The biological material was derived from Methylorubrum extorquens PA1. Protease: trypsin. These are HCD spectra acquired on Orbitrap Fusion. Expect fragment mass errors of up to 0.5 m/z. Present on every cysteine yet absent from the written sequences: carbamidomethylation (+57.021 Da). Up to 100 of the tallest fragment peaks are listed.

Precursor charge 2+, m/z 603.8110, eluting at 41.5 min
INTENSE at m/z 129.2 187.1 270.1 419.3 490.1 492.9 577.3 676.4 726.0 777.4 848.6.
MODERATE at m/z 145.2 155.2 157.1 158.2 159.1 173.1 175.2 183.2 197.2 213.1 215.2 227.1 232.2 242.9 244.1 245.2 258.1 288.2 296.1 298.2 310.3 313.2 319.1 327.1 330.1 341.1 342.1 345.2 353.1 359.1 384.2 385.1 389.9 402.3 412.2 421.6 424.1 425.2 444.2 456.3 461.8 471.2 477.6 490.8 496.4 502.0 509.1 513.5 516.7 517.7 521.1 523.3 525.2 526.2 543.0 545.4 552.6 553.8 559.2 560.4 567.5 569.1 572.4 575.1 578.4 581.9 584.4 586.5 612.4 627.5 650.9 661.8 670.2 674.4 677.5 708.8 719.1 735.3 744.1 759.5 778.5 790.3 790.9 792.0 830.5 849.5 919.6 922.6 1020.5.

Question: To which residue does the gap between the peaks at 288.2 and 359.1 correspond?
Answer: gap=70.9; residue=alanine (A); residue mass=71.0

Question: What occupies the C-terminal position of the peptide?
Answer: Arginine, R.

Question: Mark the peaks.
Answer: y(1)+ +R at 175.2; y(3)+ +PF at 419.3; y(4)+ +A at 490.1; y(5)+ +S at 577.3; y(6)+ +V at 676.4; y(7)+ +T at 777.4; y(8)+ +A at 848.6; y(9)+ +A at 919.6; y(10)+ +T at 1020.5; b(2)+ +GE at 187.1; b(3)+ +T at 288.2; b(4)+ +A at 359.1; y(1)-H2O+ at 157.1; y(1)-NH3+ at 158.2; y(7)-H2O+ at 759.5; y(8)-H2O+ at 830.5; b(3)-H2O+ at 270.1; b(4)-H2O+ at 341.1; b(5)-H2O+ at 412.2; b(7)-H2O+ at 612.4; a(2)+ at 159.1; a(5)+ or y(3)-NH3+ at 402.3; y(5)+ isotope at 578.4; y(6)+ isotope at 677.5; y(7)+ isotope at 778.5; y(8)+ isotope at 849.5

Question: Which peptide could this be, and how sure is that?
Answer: GETAATVSAPFR, probability 0.99

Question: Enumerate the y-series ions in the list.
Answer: y1, y3, y4, y5, y6, y7, y8, y9 and y10.